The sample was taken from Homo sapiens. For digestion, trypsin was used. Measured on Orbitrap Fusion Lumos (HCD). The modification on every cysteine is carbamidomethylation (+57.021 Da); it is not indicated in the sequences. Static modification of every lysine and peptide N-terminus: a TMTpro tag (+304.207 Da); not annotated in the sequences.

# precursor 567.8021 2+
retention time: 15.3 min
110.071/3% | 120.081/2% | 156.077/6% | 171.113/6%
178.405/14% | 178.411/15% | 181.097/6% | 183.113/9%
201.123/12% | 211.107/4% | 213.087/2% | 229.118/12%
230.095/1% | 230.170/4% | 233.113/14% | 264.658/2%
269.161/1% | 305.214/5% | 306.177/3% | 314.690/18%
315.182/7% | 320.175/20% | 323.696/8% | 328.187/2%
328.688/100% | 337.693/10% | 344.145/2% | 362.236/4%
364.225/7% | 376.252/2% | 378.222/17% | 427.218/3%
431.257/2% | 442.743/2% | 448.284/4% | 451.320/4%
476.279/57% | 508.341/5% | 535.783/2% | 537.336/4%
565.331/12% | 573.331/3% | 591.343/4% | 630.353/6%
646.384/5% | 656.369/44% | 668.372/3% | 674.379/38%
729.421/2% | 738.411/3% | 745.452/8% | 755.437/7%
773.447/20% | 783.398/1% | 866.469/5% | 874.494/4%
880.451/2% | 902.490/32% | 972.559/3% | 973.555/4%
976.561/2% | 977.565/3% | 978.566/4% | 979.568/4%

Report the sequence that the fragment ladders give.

The 2+ precursor ion, m/z 567.8021, has neutral mass 1133.590 Da.

The b-ion series, read from the N-terminus, with a start of 1.007 (one proton):
b1 362.236: +361.229 = G with the terminal +304.21
b2 476.279: +114.043 = N
b3 573.331: +97.052 = P
b4 674.379: +101.048 = T
b5 773.447: +99.068 = V
b6 902.490: +129.043 = E
Last b -> MH+ - H2O (whole peptide): 214.10 = a gap that may be D + V (this step gives no order)

Putting the steps together: GNPTVE[214.10]. This is not a full sequence.

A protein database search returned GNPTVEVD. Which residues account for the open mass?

VD accounts for the 214.10 gap (calc. 214.095).
Total: 1133.589 Da calculated, 1133.590 Da from the precursor.

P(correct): 99%
Peak labels:
233.113  y2
362.236  b1
476.279  b2
573.331  b3
674.379  b4
773.447  b5
902.490  b6
344.145  y3-H2O
656.369  b4-H2O
755.437  b5-H2O
448.284  a2
646.384  a4
745.452  a5
874.494  a6
328.187  internal VEV
427.218  internal PTVE
305.214  whole tag